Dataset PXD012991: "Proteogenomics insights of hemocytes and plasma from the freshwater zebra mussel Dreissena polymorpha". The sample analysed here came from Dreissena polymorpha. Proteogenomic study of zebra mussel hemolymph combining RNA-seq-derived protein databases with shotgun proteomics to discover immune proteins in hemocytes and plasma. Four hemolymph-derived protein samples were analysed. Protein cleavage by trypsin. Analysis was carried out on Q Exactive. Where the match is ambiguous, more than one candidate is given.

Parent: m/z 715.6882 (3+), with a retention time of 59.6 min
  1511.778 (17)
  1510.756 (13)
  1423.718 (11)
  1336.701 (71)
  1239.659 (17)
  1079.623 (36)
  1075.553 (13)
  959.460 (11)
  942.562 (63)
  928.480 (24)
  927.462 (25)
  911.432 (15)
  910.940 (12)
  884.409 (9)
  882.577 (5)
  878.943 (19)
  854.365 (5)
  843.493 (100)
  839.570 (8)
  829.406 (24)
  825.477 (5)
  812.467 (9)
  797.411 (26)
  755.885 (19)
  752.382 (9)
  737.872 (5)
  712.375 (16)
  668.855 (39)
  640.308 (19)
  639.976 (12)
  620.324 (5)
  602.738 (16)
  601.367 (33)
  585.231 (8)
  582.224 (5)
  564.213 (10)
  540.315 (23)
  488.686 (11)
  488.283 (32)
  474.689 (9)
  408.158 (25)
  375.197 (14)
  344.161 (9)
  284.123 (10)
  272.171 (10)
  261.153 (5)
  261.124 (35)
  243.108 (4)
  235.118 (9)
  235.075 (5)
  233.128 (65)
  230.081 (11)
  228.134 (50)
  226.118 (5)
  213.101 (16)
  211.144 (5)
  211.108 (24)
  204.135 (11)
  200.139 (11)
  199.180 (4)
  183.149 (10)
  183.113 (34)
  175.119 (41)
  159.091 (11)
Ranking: {"INPYM(ox)SSPC(cam)HVEIILAER": "99%"}
Mods: oxidation on M5 and carbamidomethylation on C9
Elemental formula: C93H149N25O29S2
Calculated monoisotopic mass: 2144.0394 Da
Mass error: +1.5 ppm
Explained intensity: 73%
Source protein: Large ribosomal subunit protein uL22 (DPMN_110398, A0A9D4KBY9)
Location: 136-153
Precursor neutral mass: 2144.043 Da
Peak assignments:
175.12  y1
375.20  y3
488.28  y4
601.37  y5
843.49  y7
942.56  y8
1079.62  y9
540.32  y9++
1239.66  y10
620.32  y10++
1336.70  y11
668.86  y11++
1423.72  y12
712.38  y12++
1510.76  y13
755.89  y13++
829.41  y14++
910.94  y15++
959.46  y16++
639.98  y16+++
228.13  b2
825.48  y7-H2O
797.41  y14-CH4SO++
878.94  y15-CH4SO++
927.46  y16-CH4SO++
211.11  b2-NH3
200.14  a2
233.13  internal PY-CO
235.08  internal M(ox)S
261.12  internal PY
408.16  internal PYM(ox)
582.22  internal PYM(ox)SS
640.31  y16+++ 13C